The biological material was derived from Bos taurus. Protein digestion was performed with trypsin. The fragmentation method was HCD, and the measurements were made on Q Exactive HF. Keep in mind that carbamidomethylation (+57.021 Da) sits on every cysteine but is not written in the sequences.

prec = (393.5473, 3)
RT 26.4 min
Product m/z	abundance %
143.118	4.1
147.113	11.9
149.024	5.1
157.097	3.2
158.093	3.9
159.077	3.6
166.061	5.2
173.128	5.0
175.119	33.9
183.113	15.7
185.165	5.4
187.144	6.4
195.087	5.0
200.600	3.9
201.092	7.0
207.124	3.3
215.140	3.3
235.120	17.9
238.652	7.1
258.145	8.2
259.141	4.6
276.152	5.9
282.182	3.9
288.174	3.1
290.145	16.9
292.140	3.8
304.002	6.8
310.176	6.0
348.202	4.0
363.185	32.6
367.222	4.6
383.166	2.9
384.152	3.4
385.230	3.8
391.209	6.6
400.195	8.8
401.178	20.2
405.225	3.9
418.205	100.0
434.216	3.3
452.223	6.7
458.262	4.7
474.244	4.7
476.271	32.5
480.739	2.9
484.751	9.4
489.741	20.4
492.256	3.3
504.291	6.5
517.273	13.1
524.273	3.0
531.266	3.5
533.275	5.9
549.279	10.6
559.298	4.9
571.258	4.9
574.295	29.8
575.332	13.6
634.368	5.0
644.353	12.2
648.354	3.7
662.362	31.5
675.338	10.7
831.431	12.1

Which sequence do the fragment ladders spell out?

Precursor m/z 393.5473, charge 3+, neutral mass 1177.620 Da.

Reading the y ions from the C-terminus, with water plus a proton (19.018) as the start:
y1 175.119: +156.101 = R
y2 290.145: +115.026 = D
y3 418.205: +128.060 = Q
y4 517.273: +99.068 = V
y5 574.295: +57.022 = G
y6 675.338: +101.043 = T
y(n) 831.431: +156.093 = a gap that may be R, or G + V (this step gives no order)
Gap from the last y ion to MH+: 347.20 = an open gap

The b ions, taken from the N-terminus, build up from a proton (1.007):
b(n) 348.202: +347.195 = an open gap
b(n) 405.225: +57.023 = G
b(n) 504.291: +99.066 = V
b(n) 662.362: +158.071 = a gap that may be A + S, or G + T (this step gives no order)

Partial sequence: [347.195 Da]GVTGVQDR.

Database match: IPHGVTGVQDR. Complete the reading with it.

The gap of 347.195 is IPH, calculated 347.196.
Total: 1177.620 Da calculated, 1177.620 Da from the precursor.

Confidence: high, 99%
Ions assigned:
157.097 int GV
158.093 y1-NH3
159.077 int TG
175.119 y1
195.087 int HG
200.600 y3-H2O 2+
201.092 y3-NH3 2+
207.124 int PH-CO
235.120 int PH
258.145 int GVT
259.141 y4 2+
290.145 y2
292.140 int PHG
348.202 b3
391.209 int PHGV
400.195 y3-H2O
401.178 y3-NH3
405.225 b4
418.205 y3
484.751 y9 2+
492.256 int PHGVT
504.291 b5
517.273 y4
524.273 y10-H2O 2+
533.275 y10 2+
549.279 int PHGVTG
574.295 y5
634.368 a7
644.353 b7-H2O
662.362 b7
675.338 y6
831.431 y8